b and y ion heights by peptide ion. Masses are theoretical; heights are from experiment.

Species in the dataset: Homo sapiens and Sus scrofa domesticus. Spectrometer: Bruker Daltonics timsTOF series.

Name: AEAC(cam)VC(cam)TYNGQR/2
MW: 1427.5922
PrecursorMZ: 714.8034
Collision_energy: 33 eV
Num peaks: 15
272.124 529 b3
360.199 646 y3
432.155 392 b4
474.242 666 y4
531.223 715 b5
637.305 519 y5
691.254 568 b6
738.353 588 y6
792.302 274 b7
898.384 999 y7
997.452 833 y8
1157.483 696 y9
1228.520 529 y10
1254.488 225 b11
1357.562 255 y11

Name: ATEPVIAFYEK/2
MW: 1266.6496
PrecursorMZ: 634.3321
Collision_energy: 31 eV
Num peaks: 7
586.287 648 y4
611.340 340 b6
657.324 872 y5
770.408 733 y6
869.477 383 y7
966.529 999 y8
1095.572 351 y9

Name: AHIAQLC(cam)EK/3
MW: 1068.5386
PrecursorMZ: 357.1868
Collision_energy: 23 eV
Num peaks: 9
209.103 528 b2
261.145 252 b5(2+)
276.155 171 y2
322.187 999 b3
393.224 564 b4
436.186 548 y3
521.283 264 b5
549.270 93 y4
677.329 248 y5

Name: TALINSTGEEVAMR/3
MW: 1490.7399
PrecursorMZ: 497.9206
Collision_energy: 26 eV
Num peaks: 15
286.176 440 b3
306.159 711 y2
377.197 711 y3
399.260 517 b4
476.265 999 y4
513.303 102 b5
547.251 728 y10(2+)
600.335 483 b6
605.308 728 y5
734.350 322 y6
758.404 330 b8
791.372 610 y7
887.447 254 b9
979.451 152 y9
1093.494 415 y10

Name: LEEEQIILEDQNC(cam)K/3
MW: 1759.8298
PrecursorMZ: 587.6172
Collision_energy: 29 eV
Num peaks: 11
421.186 94 y3
501.219 370 b4
549.245 417 y4
629.278 653 b5
664.272 606 y5
742.362 983 b6
793.315 456 y6
855.446 677 b7
906.399 999 y7
1019.483 480 y8
1132.567 370 y9

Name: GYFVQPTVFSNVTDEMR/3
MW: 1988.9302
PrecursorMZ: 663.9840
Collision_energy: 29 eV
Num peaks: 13
368.160 530 b3
435.202 439 y3
467.229 439 b4
550.229 325 y4
595.287 439 b5
651.277 999 y5
698.332 613 y12(2+)
750.345 348 y6
864.388 257 y7
951.420 424 y8
1039.525 409 b9
1098.488 522 y9
1197.557 409 y10

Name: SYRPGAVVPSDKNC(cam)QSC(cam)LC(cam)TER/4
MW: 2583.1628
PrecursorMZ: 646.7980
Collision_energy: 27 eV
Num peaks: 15
366.195 642 b7(2+)
415.730 571 b8(2+)
565.240 64 y4
565.285 93 b11(2+)
607.242 507 y9(2+)
632.315 407 b6
678.324 435 y5
686.354 328 b13(2+)
731.383 928 b7
829.340 549 y13(2+)
830.452 999 b8
838.355 571 y6
877.866 820 y14(2+)
1053.445 442 y8
1213.476 314 y9